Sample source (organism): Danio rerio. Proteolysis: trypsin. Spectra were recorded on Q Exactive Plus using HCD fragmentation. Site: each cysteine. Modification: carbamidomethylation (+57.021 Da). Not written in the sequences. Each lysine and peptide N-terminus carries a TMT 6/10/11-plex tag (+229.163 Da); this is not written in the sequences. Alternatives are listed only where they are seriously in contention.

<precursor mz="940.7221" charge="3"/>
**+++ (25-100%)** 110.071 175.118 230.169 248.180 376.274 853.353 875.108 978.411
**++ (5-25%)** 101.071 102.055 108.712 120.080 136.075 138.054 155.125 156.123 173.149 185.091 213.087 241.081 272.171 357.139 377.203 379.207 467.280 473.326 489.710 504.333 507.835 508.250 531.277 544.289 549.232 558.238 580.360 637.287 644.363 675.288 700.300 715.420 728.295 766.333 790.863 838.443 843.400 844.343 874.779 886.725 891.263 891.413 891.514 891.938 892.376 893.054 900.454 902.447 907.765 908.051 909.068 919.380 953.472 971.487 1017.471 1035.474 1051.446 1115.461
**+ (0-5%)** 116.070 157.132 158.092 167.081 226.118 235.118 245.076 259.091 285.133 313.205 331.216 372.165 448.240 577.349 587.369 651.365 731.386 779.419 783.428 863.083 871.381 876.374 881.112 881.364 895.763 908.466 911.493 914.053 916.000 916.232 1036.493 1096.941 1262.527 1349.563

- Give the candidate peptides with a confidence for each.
  M(ox)AT(ph)IEEDPSGDSFHPDEEEGFR
Match probability: 0.99

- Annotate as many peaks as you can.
  175.118 y1, 379.207 y3, 508.250 y4, 637.287 y5, 766.333 y6, 881.364 y7, 978.411 y8, 489.710 y8^2+, 558.238 y9^2+, 1262.527 y10, 1349.563 y11, 675.288 y11^2+, 853.353 y15^2+, 377.203 b1, 448.240 b2, 871.381 b5, 158.092 y1-NH3, 549.232 y9-H2O^2+, 844.343 y15-H2O^2+, 531.277 b3-H3PO4, 644.363 b4-H3PO4, 902.447 b6-H3PO4, 1017.471 b7-H3PO4, 1051.446 b7-CH4SO, 908.051 prec-H3PO4^3+, 919.380 prec-CH4SO^3+, 167.081 internal PS-H2O, 185.091 internal PS, 213.087 internal DP, 235.118 internal HP, 241.081 internal EE-H2O, 245.076 internal ED, 259.091 internal EE, 285.133 internal FH, 357.139 internal DPSG, 372.165 internal SFH, 102.055 Imm-E, 110.071 Imm-H, 120.080 Imm-F, 230.169 intact tag

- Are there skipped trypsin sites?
  There are none.